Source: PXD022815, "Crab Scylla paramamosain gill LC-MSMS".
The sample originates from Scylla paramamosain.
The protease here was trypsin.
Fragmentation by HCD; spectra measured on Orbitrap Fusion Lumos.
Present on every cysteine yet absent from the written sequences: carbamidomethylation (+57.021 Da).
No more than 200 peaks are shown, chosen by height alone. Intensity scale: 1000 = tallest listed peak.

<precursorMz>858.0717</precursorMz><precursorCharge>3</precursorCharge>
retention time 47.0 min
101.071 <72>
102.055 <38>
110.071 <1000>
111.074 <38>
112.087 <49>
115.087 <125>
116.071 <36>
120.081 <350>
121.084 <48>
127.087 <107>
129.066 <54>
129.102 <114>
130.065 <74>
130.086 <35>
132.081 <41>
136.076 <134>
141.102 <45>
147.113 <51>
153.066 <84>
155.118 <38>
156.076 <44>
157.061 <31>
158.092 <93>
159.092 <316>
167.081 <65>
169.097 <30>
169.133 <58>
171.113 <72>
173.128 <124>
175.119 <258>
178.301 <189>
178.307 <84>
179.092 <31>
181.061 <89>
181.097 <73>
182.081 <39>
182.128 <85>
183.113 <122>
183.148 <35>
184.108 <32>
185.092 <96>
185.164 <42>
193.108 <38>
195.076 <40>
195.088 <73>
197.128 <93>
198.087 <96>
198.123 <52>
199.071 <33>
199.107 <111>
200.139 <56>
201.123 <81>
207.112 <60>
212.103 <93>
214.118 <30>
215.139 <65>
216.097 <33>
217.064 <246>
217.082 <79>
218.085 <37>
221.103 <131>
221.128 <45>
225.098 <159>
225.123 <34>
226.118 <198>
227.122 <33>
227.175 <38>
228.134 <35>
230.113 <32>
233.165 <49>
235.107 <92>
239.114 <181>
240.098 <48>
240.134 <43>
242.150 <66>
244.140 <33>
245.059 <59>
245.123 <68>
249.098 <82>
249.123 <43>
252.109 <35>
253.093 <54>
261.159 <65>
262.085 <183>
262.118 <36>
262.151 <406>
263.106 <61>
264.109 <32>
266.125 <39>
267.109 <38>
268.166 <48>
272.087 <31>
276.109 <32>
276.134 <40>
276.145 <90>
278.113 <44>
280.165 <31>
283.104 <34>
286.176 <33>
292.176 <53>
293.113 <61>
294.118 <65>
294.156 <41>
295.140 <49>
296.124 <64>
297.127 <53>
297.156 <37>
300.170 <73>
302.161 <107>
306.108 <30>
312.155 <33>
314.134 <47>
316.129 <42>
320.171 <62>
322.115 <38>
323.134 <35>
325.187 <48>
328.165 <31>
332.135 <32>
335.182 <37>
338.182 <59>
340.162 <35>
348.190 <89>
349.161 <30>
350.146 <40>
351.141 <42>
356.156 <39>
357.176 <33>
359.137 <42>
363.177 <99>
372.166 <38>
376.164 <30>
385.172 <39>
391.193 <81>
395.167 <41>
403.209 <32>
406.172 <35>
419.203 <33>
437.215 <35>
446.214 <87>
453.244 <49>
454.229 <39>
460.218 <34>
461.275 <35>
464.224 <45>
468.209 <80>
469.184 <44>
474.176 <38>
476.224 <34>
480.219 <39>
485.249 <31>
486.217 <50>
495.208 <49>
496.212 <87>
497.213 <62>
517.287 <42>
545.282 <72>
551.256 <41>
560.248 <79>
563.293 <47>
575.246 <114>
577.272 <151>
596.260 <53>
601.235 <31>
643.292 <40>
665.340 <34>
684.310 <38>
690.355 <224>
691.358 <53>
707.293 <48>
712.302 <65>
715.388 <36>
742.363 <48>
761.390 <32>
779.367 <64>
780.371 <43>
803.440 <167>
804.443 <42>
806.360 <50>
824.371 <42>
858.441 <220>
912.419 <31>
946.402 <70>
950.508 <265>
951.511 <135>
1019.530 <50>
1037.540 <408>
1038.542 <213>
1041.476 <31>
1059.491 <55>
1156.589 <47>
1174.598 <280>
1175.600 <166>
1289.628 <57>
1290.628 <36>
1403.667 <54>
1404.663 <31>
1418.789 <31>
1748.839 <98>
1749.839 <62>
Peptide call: M(ox)NPQHTVPTFNDHSFILWESR
Match confidence: near certain
Calculated mass: 2571.1965 Da; Organism: Scylla paramamosain; Precursor neutral mass: 2571.193 Da; Order taken from the database: M1-N2, Q4-V7, P8-F10
Assignments: immonium H 110.071 | y8 1037.540 | y2 262.151 | immonium F 120.081 | immonium W 159.092 | y9 1174.598 | y7 950.508 | y1 175.119 | y5 690.355 | y8 13C 1038.542 | internal PQ 226.118 | b2 262.085 | internal HT 239.114 | y6 803.440 | y9 13C 1175.600 | internal HS 225.098 | y4 577.272 | y7 13C 951.511 | internal HT-H2O 221.103 | internal TV-CO 173.128 | internal TV-H2O 183.113 | internal PTFND 575.246 | internal PT 199.107 | internal PQH 363.177 | y14 1748.839 | b2-CH4SO 198.087 | internal VP 197.128 | y1-NH3 158.092 | internal NP 212.103 | internal SF 235.107 | internal SFI 348.190 | internal TV 201.123 | y3 391.193 | internal ES 217.082 | y4-NH3 560.248 | internal PT-H2O 181.097 | internal LW 300.170 | internal PT-CO 171.113 | immonium Q 101.071 | y2-NH3 245.123 | internal FI 261.159 | internal PTFNDH 712.302 | internal HTV-H2O 320.171 | y14 13C 1749.839 | internal SF-CO 207.112 | b2-NH3 245.059 | internal HTV 338.182 | internal VP-CO 169.133 | y10 1289.628 | internal DH 253.093 | y11 1403.667 | y5 13C 691.358 | internal PQ-CO 198.123 | y8-H2O 1019.530 | b7-H2O 806.360 | b3-CH4SO 295.140 | internal FI-CO 233.165 | immonium R-NH3 112.087 | immonium F 13C 121.084 | b6-H2O 707.293 | internal PQHTV 563.293 | y9-H2O 1156.589 | internal PQHT 464.224 | internal TF-CO 221.128 | b4-H2O 469.184 | internal TF 249.123 | internal WE 316.129 | b7 824.371 | y6 13C 804.443 | b3 359.137 | internal QH 266.125 | immonium H 13C 111.074 | internal IL 227.175 | immonium E 102.055 | internal HSF 372.166 | internal FN 262.118 | y10 13C 1290.628 | internal SFIL 461.275 | internal NPQ 340.162 | internal PTFN 460.218 | y2-H2O 244.140 | internal ES-H2O 199.071 | internal PQ 13C 227.122 | internal NP-CO 184.108 | internal HSFI 485.249 | y11 13C 1404.663